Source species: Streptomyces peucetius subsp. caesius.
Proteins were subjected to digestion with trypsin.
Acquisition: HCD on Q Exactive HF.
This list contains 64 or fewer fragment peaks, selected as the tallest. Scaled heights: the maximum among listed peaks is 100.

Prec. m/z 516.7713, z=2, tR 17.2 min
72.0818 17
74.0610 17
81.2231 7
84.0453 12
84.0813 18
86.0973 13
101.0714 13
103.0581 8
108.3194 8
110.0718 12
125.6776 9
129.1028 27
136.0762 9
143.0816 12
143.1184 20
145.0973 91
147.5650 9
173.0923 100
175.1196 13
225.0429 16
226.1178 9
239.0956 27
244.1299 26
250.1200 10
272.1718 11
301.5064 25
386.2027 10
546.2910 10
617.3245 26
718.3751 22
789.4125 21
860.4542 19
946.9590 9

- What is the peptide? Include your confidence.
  {"TAAATAEQAAK": "99%"}

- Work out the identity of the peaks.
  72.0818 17 ?
74.0610 17 a1+
81.2231 7 ?
84.0453 12 E-H2O immonium
84.0813 18 K-NH3 immonium
86.0973 13 ?
101.0714 13 Q immonium
103.0581 8 ?
108.3194 8 ?
110.0718 12 ?
125.6776 9 ?
129.1028 27 y1-H2O+
136.0762 9 ?
143.0816 12 int. AA
143.1184 20 ?
145.0973 91 a2+
147.5650 9 ?
173.0923 100 b2+
175.1196 13 ?
225.0429 16 ?
226.1178 9 b3-H2O+
239.0956 27 ?
244.1299 26 b3+
250.1200 10 ?
272.1718 11 ?
301.5064 25 ?
386.2027 10 y8-H2O++
546.2910 10 y5+
617.3245 26 y6+
718.3751 22 y7+
789.4125 21 y8+
860.4542 19 y9+
946.9590 9 ?